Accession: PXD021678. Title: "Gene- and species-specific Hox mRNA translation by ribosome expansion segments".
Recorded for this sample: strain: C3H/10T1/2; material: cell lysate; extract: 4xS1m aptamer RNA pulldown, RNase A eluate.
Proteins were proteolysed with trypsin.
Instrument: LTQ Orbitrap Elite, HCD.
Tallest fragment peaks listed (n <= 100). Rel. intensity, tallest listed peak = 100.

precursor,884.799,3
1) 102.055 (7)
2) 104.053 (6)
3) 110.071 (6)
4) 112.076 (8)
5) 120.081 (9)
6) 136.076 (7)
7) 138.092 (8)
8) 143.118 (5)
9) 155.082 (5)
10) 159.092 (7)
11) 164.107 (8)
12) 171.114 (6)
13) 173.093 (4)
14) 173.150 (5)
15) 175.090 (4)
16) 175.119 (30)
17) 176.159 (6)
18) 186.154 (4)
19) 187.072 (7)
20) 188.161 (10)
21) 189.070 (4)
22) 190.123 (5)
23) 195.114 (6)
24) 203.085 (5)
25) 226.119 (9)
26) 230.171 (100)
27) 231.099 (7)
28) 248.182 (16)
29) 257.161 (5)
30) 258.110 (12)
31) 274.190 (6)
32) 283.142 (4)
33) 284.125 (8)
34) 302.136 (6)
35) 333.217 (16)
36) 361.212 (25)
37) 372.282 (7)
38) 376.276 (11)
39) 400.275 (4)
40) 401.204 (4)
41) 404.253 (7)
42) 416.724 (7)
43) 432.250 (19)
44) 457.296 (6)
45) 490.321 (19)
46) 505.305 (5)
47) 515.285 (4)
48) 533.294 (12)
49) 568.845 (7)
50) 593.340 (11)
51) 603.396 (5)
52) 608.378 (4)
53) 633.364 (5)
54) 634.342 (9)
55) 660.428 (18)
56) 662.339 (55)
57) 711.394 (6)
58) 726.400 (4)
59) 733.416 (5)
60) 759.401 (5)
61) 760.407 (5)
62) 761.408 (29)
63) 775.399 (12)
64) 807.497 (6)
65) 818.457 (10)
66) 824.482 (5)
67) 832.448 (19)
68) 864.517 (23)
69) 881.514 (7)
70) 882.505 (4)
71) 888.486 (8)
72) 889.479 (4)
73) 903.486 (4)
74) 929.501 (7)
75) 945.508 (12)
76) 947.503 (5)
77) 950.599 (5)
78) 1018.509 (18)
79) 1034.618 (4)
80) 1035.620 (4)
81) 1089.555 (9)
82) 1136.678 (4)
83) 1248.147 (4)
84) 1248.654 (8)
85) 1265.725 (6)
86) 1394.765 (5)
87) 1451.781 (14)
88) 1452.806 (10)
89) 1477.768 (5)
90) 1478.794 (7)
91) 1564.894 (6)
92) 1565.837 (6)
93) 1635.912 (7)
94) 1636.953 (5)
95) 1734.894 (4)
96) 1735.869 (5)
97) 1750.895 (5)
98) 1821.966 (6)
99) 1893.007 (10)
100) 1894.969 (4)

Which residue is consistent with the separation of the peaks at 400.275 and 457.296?
The match is glycine (G): gap 57.021, residue mass 57.021.

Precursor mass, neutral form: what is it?
2651.375 Da, from (m/z − 1.00728) × 3.

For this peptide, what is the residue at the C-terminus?
Lysine, i.e. K.

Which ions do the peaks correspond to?
y1 +K[TMT6plex] at 376.276; y2 +N at 490.321; y3 +I at 603.396; y4 +G at 660.428; y5 +F at 807.497; y5++ at 404.253; y6 +G at 864.517; y8 +GI at 1034.618; b2 +[TMT6plex]-GI at 400.275; b3 +G at 457.296; b6 +M[Oxidation]GN at 775.399; b7 +L at 888.486; b8 +G at 945.508; y20-H2O++ at 1089.555; b7-CH4SO at 824.482; a2 at 372.282; imm(E) at 102.055; imm(M) at 104.053; imm(F) at 120.081; whole tag at 230.171; y8 13C at 1035.620

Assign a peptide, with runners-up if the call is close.
[TMT6plex]-GIGM[Oxidation]GNLGPAGMGMEGIGFGINK[TMT6plex]
Certainty: 99%
Could also be: none